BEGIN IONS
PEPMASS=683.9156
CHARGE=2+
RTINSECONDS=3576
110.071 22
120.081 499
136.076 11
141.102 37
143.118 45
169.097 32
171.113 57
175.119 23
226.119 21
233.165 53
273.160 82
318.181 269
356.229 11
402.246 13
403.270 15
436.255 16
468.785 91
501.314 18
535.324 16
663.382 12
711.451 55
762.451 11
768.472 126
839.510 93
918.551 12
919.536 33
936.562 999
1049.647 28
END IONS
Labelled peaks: {"y1": 175.119, "y3": 402.246, "y4": 501.314, "y6": 711.451, "y6^2": 356.229, "y7": 768.472, "y8": 839.510, "y9": 936.562, "y9^2": 468.785, "y10": 1049.647, "b2": 171.113, "b3": 318.181, "y9-17": 919.536, "a2": 143.118, "int(PA-28)": 141.102, "int(PA)": 169.097, "int(PAG)": 226.119, "int(PAGPI)": 436.255, "int(PAGPIV)": 535.324, "imm F": 120.081}
Suggested sequence: GLFIPAGPIVQVR
Match probability: 99%
Theoretical neutral mass: 1365.8133 Da; Mass error: +2.5 ppm; Matched intensity: 92%; Neutral mass: 1365.817 Da; Specificity: one end was not made by the enzyme; Order not fixed by the main ion series: G1-L2, P8-I9, Q11-V12

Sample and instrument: The enzyme used for digestion was trypsin. Fragmentation mode: HCD.